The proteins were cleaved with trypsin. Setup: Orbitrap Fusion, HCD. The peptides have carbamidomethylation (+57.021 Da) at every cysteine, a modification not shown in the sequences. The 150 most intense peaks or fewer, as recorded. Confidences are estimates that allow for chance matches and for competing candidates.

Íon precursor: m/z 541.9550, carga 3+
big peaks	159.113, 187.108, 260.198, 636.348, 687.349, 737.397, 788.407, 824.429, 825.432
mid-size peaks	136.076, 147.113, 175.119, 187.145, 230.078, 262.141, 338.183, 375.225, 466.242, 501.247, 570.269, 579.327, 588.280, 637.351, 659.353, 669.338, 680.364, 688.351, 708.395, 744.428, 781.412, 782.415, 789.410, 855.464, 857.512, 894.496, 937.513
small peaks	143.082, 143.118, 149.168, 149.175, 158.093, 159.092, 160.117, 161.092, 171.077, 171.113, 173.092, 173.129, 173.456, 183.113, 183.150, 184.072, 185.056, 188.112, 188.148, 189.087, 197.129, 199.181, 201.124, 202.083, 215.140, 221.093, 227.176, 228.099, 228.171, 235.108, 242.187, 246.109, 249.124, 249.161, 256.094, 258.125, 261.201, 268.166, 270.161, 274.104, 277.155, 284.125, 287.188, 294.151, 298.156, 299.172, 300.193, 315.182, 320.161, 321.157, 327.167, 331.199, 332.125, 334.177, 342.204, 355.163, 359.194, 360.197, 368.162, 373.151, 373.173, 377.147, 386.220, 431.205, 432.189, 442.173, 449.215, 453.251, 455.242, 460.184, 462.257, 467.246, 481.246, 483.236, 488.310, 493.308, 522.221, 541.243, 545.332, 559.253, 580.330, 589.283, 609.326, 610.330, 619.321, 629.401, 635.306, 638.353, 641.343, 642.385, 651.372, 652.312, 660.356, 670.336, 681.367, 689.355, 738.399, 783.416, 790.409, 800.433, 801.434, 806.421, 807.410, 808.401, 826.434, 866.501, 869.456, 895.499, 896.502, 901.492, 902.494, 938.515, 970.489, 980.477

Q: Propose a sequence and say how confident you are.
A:
  KWADSVISTGLQYR (confidence 0.99)

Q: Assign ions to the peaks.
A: 824.429 is y7, 636.348 is y5, 687.349 is b6, 159.113 is internal SV-28, 737.397 is y6, 825.432 is y7 13C, 187.108 is internal SV, 466.242 is y3, 579.327 is y4, 588.280 is b5, 175.119 is y1, 659.353 is a6, 136.076 is imm Y, 688.351 is b6 13C, 669.338 is b6-18, 637.351 is y5 13C, 338.183 is y2, 570.269 is b5-18, 937.513 is y8, 501.247 is b4, 201.124 is internal IS, 738.399 is y6 13C, 800.433 is b7, 321.157 is y2-17, 826.434 is y7 13C2, 449.215 is y3-17, 373.173 is internal ADSV, 158.093 is b2^2, 159.092 is imm W, 660.356 is a6 13C, 160.117 is internal SV-28 13C, 143.118 is internal GL-28, 806.421 is y7-18, 467.246 is y3 13C, 171.113 is internal GL, 807.410 is y7-17, 589.283 is b5 13C, 670.336 is b6-18 13C, 386.220 is b3, 228.099 is internal STG-18, 299.172 is internal GLQ, 171.077 is internal ST-18, 580.330 is y4 13C, 256.094 is internal ADS-18, 287.188 is a2, 300.193 is internal SVI, 161.092 is internal ST-28, 183.113 is internal IS-18, 173.129 is internal IS-28, 938.515 is y8 13C, 689.355 is b6 13C2, 188.112 is internal SV 13C, 298.156 is b2-17, 483.236 is b4-18, 189.087 is internal ST, 619.321 is y5-17, 638.353 is y5 13C2, 460.184 is internal WADS, 274.104 is internal ADS, 359.194 is internal ISTG, 373.151 is internal WAD, 869.456 is b8-18, 258.125 is internal WA, 246.109 is internal STG, 801.434 is b7 13C, 315.182 is b2
Likely also present: NDFGYLIDK/2 at m/z 542.77, with 147.113 is y1, 230.078 is b2, 262.141 is y2, 375.225 is y3, 377.147 is b3, 488.310 is y4, 651.372 is y5, 708.395 is y6, 855.464 is y7, 970.489 is y8